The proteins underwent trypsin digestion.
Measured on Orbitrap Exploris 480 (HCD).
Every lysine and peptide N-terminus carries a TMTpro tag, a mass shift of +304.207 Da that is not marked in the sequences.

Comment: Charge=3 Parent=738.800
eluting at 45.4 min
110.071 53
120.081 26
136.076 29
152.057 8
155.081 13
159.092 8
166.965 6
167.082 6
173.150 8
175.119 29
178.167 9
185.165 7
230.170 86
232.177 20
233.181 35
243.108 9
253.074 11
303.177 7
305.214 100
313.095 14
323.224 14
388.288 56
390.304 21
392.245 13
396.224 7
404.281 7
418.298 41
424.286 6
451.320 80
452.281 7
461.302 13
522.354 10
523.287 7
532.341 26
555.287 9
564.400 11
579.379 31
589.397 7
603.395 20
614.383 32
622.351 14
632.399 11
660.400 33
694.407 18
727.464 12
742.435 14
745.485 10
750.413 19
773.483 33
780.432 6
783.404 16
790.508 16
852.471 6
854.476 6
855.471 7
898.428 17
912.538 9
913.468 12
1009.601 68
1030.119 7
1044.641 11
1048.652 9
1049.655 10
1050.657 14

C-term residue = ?
It is lysine (K).

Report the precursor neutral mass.
It comes to 2213.378 Da, via (m/z − 1.00728) × 3.

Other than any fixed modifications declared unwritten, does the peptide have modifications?
The answer is no.

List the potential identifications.
LNQLKPGLQYK
Conf.: confident

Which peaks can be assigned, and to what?
imm Y 136.08, whole tag 305.21, a(1) 390.30, internal-PGLQ 396.22, b(1) 418.30, y(1) 451.32, b(2) 532.34, b(5)++ 603.40, y(2) 614.38, a(3) 632.40, b(3) 660.40, y(3) 742.44, a(4) 745.49, b(4) 773.48, y(5) 912.54, y(6) 1009.60

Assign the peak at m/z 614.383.
The identity of the m/z 614.383 peak is y(2): the last 2 residues (YK), charge 1+.

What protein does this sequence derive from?
Interleukin enhancer-binding factor 3 (ILF3, Q12906), residues 409 to 419.

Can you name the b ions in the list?
b1, b2, b3, b4 and b5.